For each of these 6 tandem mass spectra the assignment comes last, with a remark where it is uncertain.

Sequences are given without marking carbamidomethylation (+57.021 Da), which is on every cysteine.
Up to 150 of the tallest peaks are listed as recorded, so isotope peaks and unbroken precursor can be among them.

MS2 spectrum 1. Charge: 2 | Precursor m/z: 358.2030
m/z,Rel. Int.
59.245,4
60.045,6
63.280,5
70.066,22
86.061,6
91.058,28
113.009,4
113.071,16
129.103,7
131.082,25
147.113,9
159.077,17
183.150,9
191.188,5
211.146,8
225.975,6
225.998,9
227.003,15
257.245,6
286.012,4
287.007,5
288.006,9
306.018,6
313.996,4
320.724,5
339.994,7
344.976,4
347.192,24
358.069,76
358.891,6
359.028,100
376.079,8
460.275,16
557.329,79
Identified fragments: nothing assigned
Rank 1: none found

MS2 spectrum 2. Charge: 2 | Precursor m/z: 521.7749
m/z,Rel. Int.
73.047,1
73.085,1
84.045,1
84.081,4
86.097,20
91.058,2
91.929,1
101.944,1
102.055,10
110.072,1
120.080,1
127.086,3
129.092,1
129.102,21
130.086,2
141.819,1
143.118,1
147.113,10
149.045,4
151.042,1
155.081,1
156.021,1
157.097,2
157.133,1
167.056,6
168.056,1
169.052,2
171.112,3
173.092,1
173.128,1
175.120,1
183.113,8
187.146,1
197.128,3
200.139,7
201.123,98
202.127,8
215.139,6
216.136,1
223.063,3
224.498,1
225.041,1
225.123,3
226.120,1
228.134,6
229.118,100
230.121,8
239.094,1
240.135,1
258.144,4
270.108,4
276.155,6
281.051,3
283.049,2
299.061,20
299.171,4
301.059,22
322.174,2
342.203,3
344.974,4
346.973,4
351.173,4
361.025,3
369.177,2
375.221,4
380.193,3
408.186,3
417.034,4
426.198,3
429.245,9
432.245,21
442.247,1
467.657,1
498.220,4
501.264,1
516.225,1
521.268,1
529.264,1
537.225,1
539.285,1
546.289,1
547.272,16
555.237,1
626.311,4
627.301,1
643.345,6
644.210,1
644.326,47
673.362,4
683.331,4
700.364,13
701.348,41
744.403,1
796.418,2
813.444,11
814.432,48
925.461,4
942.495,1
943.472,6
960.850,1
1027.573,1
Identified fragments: nothing assigned
Rank 1: no reliable match

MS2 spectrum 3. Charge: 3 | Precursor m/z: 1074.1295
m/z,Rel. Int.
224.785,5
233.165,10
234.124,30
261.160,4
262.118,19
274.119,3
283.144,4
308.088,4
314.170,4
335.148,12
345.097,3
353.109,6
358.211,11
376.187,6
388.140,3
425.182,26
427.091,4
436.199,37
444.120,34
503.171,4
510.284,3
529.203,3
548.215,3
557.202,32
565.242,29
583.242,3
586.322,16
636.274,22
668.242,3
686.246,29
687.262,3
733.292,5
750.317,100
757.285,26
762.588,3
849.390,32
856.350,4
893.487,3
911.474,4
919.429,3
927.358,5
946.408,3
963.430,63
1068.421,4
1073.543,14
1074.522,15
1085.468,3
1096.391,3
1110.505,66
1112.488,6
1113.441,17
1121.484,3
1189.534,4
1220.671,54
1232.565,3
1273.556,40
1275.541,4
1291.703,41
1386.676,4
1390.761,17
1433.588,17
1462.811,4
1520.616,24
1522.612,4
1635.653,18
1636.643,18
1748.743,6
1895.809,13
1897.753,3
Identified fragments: nothing assigned
Rank 1: not identified

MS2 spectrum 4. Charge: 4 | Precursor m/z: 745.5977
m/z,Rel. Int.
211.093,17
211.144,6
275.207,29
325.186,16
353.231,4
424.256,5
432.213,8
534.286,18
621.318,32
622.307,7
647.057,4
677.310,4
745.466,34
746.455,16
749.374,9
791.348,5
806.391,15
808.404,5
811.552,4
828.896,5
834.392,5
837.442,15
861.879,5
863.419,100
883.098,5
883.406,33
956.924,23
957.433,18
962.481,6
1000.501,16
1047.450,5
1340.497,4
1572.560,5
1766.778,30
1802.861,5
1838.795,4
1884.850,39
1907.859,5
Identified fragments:
m/z 749.37: y7
m/z 806.39: y8 +G
m/z 863.42: y9 +G
m/z 432.21: y9++
Rank 1: [Acetyl]-M[Oxidation]YHNFQVEGGLQPASASQLGGLDASDTK [about even, 60%]

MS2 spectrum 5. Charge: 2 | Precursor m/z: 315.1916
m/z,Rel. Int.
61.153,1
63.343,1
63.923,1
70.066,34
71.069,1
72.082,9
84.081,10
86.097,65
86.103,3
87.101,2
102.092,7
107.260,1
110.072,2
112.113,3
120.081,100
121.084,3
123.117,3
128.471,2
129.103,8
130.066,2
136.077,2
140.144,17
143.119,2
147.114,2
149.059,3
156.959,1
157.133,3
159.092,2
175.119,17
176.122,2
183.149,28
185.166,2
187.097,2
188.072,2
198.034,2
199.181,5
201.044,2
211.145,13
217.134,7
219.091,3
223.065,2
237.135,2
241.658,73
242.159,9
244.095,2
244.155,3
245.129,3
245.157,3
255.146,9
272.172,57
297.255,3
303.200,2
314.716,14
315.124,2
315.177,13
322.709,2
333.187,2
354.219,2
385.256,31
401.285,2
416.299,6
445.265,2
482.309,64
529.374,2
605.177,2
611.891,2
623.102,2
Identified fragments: nothing assigned
Rank 1: none found

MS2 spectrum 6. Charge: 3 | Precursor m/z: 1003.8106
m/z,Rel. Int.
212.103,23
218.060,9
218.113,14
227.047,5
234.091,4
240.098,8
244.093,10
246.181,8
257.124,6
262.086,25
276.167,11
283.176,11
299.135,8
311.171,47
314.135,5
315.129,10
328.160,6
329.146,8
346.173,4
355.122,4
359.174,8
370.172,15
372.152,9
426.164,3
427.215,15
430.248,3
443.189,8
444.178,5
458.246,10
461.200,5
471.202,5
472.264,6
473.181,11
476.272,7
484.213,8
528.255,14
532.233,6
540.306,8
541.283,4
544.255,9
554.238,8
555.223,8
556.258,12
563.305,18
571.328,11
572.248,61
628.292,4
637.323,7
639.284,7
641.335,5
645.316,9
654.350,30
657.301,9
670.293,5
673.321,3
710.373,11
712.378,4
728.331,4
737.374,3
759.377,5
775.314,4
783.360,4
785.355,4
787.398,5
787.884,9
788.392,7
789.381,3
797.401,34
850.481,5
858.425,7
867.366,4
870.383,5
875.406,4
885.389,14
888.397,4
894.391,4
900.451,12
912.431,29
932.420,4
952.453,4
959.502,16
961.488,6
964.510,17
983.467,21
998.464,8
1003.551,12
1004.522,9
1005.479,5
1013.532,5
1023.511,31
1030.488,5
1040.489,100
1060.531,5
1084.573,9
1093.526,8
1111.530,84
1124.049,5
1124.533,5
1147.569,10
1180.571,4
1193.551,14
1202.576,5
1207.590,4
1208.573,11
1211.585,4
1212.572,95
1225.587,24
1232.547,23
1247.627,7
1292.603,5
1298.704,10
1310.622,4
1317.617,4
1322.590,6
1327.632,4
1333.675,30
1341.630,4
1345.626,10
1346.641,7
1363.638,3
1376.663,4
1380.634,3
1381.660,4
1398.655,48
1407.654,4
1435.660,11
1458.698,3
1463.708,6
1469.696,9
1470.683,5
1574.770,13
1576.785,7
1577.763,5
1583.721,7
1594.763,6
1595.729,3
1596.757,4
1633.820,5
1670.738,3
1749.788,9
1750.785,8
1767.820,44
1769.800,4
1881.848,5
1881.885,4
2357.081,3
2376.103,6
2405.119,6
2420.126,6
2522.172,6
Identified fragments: nothing assigned
Rank 1: no confident match

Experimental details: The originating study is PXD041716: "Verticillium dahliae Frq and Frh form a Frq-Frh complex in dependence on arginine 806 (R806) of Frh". Sample origin: Verticillium dahliae JR2. Mycelia grown 2 days in simulated xylem medium in light; GFP-trap pull-down; chloroform-methanol extraction; trypsin digestion with RapiGest; StageTip cleanup; LC-MS/MS on Q Exactive HF (HCD); MaxQuant/Perseus label-free analysis. Peptides were produced with trypsin as the protease. Acquisition instrument: Q Exactive HF. Fragments with a clear isotope pattern were recalculated as singly charged ions.